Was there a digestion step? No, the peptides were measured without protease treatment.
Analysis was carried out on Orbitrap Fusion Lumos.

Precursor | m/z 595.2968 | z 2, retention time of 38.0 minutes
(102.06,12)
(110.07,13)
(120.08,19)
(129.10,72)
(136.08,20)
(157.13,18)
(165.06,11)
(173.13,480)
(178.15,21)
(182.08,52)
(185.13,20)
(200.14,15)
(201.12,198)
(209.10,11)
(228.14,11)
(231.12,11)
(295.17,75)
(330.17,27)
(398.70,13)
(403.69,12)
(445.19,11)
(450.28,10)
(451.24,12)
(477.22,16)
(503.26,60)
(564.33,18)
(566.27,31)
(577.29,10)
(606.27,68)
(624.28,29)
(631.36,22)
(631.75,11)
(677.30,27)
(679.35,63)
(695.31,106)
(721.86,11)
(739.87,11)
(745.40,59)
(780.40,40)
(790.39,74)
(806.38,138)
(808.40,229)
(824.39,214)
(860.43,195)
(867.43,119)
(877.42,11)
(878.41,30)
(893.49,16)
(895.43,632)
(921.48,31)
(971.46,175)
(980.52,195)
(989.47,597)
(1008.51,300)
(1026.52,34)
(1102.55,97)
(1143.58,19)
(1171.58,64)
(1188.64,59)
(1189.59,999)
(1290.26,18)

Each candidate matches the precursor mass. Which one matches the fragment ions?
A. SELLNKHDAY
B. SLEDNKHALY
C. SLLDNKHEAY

B, that is, SLEDNKHALY. For the b and y ions, the match counts are 5 for A, 14 for B and 5 for C.

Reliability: confident, 99%
Interpreted peaks: 102.06 [immonium E] | 110.07 [immonium H] | 136.08 [immonium Y] | 157.13 [internal AL-CO] | 173.13 [a2] | 182.08 [y1] | 185.13 [internal AL] | 201.12 [b2] | 209.10 [internal HA] | 295.17 [y2] | 330.17 [b3] | 403.69 [b7-H2O++] | 445.19 [b4] | 450.28 [internal KHAL] | 451.24 [internal NKHA] | 503.26 [y4] | 631.36 [y5] | 745.40 [y6] | 806.38 [b7-H2O] | 824.39 [b7] | 860.43 [y7] | 867.43 [a8] | 877.42 [b8-H2O] | 878.41 [b8-NH3] | 895.43 [b8] | 971.46 [y8-H2O] | 980.52 [a9] | 989.47 [y8] | 1008.51 [b9] | 1102.55 [y9] | 1189.59 [precursor]